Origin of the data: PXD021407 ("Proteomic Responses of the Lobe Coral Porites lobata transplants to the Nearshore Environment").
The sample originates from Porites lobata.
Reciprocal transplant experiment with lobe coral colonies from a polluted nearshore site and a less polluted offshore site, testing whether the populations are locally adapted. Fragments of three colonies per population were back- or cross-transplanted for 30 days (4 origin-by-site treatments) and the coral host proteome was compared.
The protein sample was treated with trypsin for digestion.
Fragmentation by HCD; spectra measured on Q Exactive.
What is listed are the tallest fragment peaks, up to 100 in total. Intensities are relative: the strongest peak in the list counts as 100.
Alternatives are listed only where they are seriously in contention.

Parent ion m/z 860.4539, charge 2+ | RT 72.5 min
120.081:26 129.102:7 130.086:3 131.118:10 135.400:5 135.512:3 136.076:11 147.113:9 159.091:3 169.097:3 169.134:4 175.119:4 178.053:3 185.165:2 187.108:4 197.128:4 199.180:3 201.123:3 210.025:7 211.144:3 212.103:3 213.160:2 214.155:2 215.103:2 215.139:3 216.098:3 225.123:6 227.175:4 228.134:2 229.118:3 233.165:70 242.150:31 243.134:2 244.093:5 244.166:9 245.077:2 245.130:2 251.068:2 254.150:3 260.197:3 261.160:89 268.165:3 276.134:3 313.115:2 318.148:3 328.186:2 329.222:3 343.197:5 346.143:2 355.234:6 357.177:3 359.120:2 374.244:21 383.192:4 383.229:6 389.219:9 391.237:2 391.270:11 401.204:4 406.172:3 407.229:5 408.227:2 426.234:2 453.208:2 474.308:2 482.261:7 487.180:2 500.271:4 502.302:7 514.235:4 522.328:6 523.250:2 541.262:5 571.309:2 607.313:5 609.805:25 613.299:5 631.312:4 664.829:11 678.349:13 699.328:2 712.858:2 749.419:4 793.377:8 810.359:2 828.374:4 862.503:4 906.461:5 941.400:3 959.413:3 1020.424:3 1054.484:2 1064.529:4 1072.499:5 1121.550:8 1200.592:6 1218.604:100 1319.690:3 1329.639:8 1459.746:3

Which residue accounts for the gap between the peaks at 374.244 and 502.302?
The interval measures 128.058 and matches glutamine (Q), residue mass 128.059.

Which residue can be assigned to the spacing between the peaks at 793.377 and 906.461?
They sit 113.084 apart, and that matches leucine or isoleucine (L/I) (residue mass 113.084).

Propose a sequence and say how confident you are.
FILQPGGTLDASEMLK (prob. 99%)

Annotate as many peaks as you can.
120.081 imm(F), 129.102 y1-H2O, 130.086 y1-NH3, 147.113 y1, 197.128 internal TL-H2O, 199.180 internal IL-CO, 201.123 internal LD-CO, 212.103 internal PGG, 214.155 internal LQ-CO, 215.139 internal TL, 216.098 internal GGT, 227.175 internal IL, 229.118 internal LD, 233.165 a2, 242.150 internal LQ, 245.130 internal ML, 260.197 y2, 261.160 b2, 355.234 internal ILQ, 374.244 b3, 391.237 y3, 401.204 internal TLDA, 426.234 internal PGGTL, 474.308 a4, 502.302 b4, 541.262 internal PGGTLD, 607.313 y5, 609.805 y12²⁺, 664.829 y13-H2O²⁺, 678.349 y6, 793.377 y7, 906.461 y8, 1064.529 y10, 1121.550 y11, 1200.592 y12-H2O, 1218.604 y12, 1329.639 y13-NH3, 1459.746 y14

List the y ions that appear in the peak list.
y1, y2, y3, y5, y6, y7, y8, y10, y11, y12 and y14.

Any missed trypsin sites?
Zero missed sites.

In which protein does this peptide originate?
Peptidase M3A/M3B catalytic domain-containing protein (PLOB_00015850, A0ABN8RDF0), residues 629 to 644.